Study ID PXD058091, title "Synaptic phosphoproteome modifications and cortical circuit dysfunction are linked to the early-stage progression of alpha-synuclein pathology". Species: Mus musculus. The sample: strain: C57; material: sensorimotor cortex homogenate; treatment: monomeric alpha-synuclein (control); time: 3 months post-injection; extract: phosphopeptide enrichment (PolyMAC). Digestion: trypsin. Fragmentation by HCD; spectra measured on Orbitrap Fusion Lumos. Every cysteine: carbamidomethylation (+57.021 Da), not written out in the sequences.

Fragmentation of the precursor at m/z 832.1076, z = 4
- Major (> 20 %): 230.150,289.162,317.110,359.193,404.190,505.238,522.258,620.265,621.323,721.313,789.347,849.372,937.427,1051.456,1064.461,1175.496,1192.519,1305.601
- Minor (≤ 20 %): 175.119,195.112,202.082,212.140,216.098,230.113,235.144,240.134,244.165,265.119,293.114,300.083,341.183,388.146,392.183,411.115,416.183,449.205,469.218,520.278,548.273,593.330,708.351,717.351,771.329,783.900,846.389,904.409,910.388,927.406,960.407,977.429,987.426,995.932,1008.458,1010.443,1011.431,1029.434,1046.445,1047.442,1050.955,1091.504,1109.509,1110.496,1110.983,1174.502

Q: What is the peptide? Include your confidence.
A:
#1 TKEYVSNDATQS[Phospho]DDEEKLQSQQTDTDGGR	99%

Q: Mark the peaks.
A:
175.119: y1+
202.082: int(SN)
212.140: b2-H2O+
216.098: int(QS)
230.113: int(TQ)
230.150: b2+
265.119: int(EY-CO)
289.162: y3+
293.114: int(EY)
317.110: int(SND)
341.183: b3-H2O+
359.193: b3+
388.146: int(SNDA)
392.183: int(EYV)
404.190: y4+
416.183: y8-H2O++
469.218: b8++
505.238: y5+
520.278: int(KEYV)
522.258: b4+
593.330: a5+
620.265: y6+
621.323: b5+
708.351: b6+
717.351: y13++
721.313: y7+
846.389: y15++
849.372: y8+
937.427: b8+
960.407: y9-NH3+
977.429: y9+
995.932: y18-H3PO4++
1008.458: b9+
1046.445: y10-H2O+
1047.442: y10-NH3+
1064.461: y10+
1091.504: b10-H2O+
1109.509: b10+
1110.496: y20-H3PO4++
1174.502: y11-H2O+
1175.496: y11-NH3+
1192.519: y11+
1305.601: y12+

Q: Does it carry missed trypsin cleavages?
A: 2 missed, following K2 and K17.

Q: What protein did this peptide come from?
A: WD repeat-containing protein 44 (Wdr44, Q6NVE8), residues 394 to 422.

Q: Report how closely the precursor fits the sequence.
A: m/z (calc) = 832.1049; error = +3.3 ppm.